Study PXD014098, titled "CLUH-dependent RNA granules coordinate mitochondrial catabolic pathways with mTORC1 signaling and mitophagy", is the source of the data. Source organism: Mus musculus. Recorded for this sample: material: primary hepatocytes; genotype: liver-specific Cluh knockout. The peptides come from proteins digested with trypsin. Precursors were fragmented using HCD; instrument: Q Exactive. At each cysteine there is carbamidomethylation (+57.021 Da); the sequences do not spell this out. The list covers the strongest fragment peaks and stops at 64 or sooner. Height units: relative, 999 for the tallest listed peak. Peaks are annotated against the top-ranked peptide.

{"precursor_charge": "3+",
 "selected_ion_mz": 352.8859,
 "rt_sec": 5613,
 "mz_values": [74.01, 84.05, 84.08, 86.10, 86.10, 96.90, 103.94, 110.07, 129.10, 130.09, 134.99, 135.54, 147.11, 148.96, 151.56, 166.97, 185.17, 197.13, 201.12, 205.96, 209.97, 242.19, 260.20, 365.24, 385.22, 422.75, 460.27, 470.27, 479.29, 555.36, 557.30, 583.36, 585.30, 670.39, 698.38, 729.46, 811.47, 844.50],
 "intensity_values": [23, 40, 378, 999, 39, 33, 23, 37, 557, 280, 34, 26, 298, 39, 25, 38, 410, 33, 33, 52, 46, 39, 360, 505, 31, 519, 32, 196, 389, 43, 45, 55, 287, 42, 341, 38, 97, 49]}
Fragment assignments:
| m/z | ion |
|---|---|
| 86.10 | imm. L/I |
| 129.10 | y1-18 |
| 422.75 | y7^2 |
| 365.24 | y6^2 |
| 185.17 | a2 |
| 479.29 | y8^2 |
| 84.08 | imm. K-17 |
| 260.20 | y2 |
| 147.11 | y1 |
| 130.09 | y1-17 |
| 470.27 | internal LRAE |
| 844.50 | y7 |
| 84.05 | imm. E-18 |
| 242.19 | y2-18 |
| 729.46 | y6 |
| 460.27 | y4 |
Rank 1: VIDLRAELK
ID confidence: secure, 99%
Modified residues: none | Explained intensity: 78%